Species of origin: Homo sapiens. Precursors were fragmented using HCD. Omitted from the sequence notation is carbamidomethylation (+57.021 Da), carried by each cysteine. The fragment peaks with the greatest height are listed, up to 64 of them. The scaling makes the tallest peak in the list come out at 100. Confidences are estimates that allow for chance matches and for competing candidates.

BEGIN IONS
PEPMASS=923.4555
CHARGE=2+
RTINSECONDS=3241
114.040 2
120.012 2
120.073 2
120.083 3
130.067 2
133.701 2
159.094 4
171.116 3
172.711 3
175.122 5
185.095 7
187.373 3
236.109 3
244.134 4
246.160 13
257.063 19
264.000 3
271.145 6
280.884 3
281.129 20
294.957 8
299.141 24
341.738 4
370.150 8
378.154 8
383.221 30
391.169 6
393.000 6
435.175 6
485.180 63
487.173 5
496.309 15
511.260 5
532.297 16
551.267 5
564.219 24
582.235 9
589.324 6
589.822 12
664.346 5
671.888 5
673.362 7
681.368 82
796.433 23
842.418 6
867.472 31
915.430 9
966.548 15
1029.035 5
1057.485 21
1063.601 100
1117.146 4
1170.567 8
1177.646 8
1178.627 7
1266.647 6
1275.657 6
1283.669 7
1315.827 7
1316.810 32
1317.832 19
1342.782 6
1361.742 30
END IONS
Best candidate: Q(+0.98)QLDPNNPAANWIHAR, less likely; else QQ(+0.98)LDPNNPAANWIHAR, less likely; else QQLDPN(+0.98)NPAANWIHAR, less likely; else QQLDPNN(+0.98)PAANWIHAR, less likely
The fragments leave the site open.
From protein: Homeobox protein Hox-D9 (HOXD9, P28356) | Position in protein: 268-283 | Organism: Homo sapiens
Fragment annotation under the best match: {"y1": 175.12, "y2": 246.16, "y3": 383.22, "y4": 496.31, "y6": 796.43, "y7": 867.47, "W immonium": 159.09}